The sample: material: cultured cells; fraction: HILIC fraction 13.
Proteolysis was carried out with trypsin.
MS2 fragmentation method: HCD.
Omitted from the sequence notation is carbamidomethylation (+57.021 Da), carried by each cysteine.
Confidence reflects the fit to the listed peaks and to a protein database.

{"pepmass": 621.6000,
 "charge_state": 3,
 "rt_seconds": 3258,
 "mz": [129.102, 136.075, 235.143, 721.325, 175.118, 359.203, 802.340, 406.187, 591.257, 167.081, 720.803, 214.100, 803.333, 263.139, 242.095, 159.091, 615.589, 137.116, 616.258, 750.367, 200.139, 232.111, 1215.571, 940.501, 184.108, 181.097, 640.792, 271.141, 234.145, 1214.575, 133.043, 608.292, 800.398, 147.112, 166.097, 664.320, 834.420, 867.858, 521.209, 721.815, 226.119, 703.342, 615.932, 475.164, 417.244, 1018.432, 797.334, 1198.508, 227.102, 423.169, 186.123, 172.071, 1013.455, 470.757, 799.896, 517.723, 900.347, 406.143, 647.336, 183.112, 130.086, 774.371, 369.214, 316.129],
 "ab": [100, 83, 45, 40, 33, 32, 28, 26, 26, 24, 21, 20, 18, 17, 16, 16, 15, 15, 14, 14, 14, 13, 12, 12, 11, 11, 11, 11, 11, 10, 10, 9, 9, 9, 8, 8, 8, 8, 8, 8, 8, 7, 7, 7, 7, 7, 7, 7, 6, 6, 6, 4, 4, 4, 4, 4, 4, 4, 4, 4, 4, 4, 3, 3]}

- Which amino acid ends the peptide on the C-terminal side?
  Arginine (R)

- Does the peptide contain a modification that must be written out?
  No modification to report.

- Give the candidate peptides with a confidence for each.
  {"QMYCVFNRNEDACR": "90%"}

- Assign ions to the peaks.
  133.04 -> C(cam) immonium | 136.08 -> Y immonium | 175.12 -> y1 | 232.11 -> a2 | 242.10 -> b2-H2O | 406.14 -> b3-NH3 | 406.19 -> y3 | 423.17 -> b3 | 517.72 -> y8^2 | 521.21 -> y4 | 591.26 -> y9^2 | 615.59 -> precursor-H2O^3 | 640.79 -> y10^2 | 720.80 -> y11^2 | 802.34 -> y12^2 | 867.86 -> y13^2

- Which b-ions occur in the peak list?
  b3.

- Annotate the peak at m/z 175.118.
  The peak at m/z 175.118 is assigned to y1, which represents the last residue (R), charge 1+.